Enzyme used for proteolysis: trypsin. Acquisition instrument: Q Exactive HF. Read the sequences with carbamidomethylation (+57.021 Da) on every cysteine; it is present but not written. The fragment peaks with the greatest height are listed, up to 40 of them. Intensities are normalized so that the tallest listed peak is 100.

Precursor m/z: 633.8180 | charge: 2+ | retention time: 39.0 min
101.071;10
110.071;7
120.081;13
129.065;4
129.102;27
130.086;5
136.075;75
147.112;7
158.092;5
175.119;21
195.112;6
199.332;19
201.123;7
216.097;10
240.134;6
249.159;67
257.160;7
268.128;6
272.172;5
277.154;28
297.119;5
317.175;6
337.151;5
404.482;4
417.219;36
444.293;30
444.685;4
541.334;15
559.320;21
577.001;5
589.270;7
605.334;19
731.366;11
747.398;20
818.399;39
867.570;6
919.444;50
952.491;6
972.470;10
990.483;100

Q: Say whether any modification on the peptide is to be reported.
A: Modifications to report: none.

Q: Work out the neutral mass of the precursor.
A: Mass (neutral) 1265.621 Da, computed as (m/z − 1.00728) × 2.

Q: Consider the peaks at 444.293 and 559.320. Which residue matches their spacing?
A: Spacing 115.027 -> aspartate (D), residue mass 115.027.

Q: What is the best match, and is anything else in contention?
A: YLATSGDDGIVR
Probability correct: 99%

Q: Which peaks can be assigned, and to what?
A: y1 (175.119), y4 (444.293), y5 (559.320), y7 (731.366), y8 (818.399), y9 (919.444), y10 (990.483), b2 (277.154), y1-NH3 (158.092), y2-NH3 (257.160), y10-H2O (972.470), a2 (249.159), imm(Y) (136.075)

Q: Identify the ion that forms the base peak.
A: m/z 990.483, ion y10, the last 10 residues (ATSGDDGIVR), charge 1+.